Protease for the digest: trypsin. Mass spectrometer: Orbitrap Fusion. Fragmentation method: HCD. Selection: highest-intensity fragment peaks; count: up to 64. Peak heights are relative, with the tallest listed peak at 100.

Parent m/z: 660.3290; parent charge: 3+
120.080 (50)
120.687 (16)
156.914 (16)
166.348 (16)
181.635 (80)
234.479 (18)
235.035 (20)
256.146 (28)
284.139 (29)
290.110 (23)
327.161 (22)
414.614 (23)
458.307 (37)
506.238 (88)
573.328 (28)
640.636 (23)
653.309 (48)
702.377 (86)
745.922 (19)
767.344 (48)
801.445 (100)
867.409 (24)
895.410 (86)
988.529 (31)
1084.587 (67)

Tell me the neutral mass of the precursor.
The neutral mass is 1977.965 Da, from (m/z − 1.00728) × 3.

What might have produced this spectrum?
RSDFFNQPWVEDAVIR
How sure: very high, 99%

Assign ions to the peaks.
y7 (801.445), b4 (506.238), b7 (895.410), y6 (702.377), y9 (1084.587), F immonium (120.080), b5 (653.309), b6 (767.344), y4 (458.307), internal PW (284.139), internal PW-CO (256.146), y5 (573.328), a7 (867.409), b5++ (327.161)

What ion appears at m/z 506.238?
m/z: 506.238 | Ion: b4 | Description: the first 4 residues (RSDF), charge 1+